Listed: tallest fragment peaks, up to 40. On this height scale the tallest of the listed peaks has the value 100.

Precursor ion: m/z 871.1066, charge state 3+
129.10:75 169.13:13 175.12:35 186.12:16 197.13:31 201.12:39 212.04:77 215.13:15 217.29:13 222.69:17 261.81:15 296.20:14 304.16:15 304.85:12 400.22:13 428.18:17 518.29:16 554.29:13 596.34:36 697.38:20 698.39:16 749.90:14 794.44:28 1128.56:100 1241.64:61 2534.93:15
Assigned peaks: internal-PV-CO at 169.13 | y1 at 175.12 | internal-GK at 186.12 | internal-PV at 197.13 | internal-VT at 201.12 | y2 at 304.16 | y3-NH3 at 400.22 | internal-PSQD at 428.18 | y4 at 518.29 | b6 at 596.34 | b7 at 697.38 | b8 at 794.44 | y9 at 1128.56 | y10 at 1241.64
Plausible peptides:
  DGKPVVTPSQDM(ox)VLGNYYLTLER, probability 0.90
PTMs: oxidation on M12
Calculated monoisotopic mass: 2610.3000 Da
Cleavages seen: 8 of 22
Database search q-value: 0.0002
Protein: DNA-directed RNA polymerase subunit beta' (rpoC, P37871)
Position in protein: 484-506
Organism: Bacillus subtilis
Observed mass: 2610.298 Da
Order not fixed by the main ion series: D1-V6, S9-V13, G15-L19, T20-L21

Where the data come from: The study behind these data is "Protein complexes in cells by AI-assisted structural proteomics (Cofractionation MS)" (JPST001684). The biological source of the sample is Bacillus subtilis subsp. subtilis str. 168. The sample: strain: 168. The peptides result from digestion with trypsin. MS/MS acquired on Q Exactive.